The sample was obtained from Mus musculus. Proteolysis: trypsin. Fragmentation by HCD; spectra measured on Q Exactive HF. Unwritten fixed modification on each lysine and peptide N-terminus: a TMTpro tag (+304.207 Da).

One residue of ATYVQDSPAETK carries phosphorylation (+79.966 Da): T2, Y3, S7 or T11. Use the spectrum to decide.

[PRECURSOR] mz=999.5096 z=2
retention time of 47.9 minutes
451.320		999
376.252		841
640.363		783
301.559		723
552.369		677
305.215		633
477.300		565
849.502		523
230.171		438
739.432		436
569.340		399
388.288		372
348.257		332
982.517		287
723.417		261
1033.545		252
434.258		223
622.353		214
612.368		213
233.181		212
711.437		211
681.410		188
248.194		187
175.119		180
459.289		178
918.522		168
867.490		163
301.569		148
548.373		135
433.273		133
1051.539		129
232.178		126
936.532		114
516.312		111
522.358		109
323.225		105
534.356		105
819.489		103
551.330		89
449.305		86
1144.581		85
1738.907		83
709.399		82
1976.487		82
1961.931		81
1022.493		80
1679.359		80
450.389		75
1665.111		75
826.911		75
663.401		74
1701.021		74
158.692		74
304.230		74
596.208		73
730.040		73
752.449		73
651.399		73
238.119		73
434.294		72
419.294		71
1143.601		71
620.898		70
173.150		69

There is a fit between b3 at 640.363, b4 at 739.432 and b6 at 982.517 and S7, and none between b3 at 640.363, b4 at 739.432 and b6 at 982.517 and Y3. On the basis of y2 at 552.369, y3 at 681.410 and y5 at 849.502, the site that fits is S7, not T11. On the basis of b2 at 477.300, b3 at 640.363 and b4 at 739.432, the site that fits is S7, not T2. The modification is located at S7, i.e. ATYVQDS[+79.9663]PAETK.

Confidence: very high
Interpreted peaks:
451.320 y1
552.369 y2
681.410 y3
752.449 y4
849.502 y5
376.252 b1
477.300 b2
640.363 b3
739.432 b4
867.490 b5
982.517 b6
434.294 y1-NH3
534.356 y2-H2O
663.401 y3-H2O
918.522 y6-H3PO4
1033.545 y7-H3PO4
459.289 b2-H2O
622.353 b3-H2O
1051.539 b7-H3PO4
348.257 a1
449.305 a2
612.368 a3
711.437 a4
305.215 cleaved tag